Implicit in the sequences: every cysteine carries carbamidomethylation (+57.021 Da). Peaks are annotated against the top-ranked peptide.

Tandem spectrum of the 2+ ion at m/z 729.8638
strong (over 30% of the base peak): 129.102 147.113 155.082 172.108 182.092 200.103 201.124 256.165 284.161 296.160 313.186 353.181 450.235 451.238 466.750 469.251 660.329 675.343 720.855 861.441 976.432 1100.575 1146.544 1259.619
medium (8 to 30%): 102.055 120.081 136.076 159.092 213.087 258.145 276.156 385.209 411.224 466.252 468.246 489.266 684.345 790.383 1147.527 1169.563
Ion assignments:
ion	m/z
y1+ +K	147.113
y2+ +E	276.156
y4+ +NV	489.266
y5+ +W	675.343
y6+ +D	790.383
y8+ +GE	976.432
y10+ +GL	1146.544
y11+ +L	1259.619
b2+ +QA	200.103
b3+ +L	313.186
y1-H2O+	129.102
y2-H2O+	258.145
b2-H2O+	182.092
b3-NH3+	296.160
b4-NH3+	353.181
a2+	172.108
p-H2O++	720.855
immonium E	102.055
immonium W	159.092
Candidate: QALGLGEDWNVEK (confident)
PTMs: none; Calculated monoisotopic mass: 1457.7151 Da; Bonds covered: 8 of 12; Source protein: Procollagen-lysine,2-oxoglutarate 5-dioxygenase 1 (PLOD1, Q02809); Protein positions: 56-68; Species: Homo sapiens

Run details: The biological source of the sample is Homo sapiens. Sample conditions: run type: fraction series; strain: MHCC97H; material: cells; health: hepatocellular carcinoma; method: Q Exactive, data-dependent LC-MS/MS; fraction: fraction 1. MS2 fragmentation method: HCD.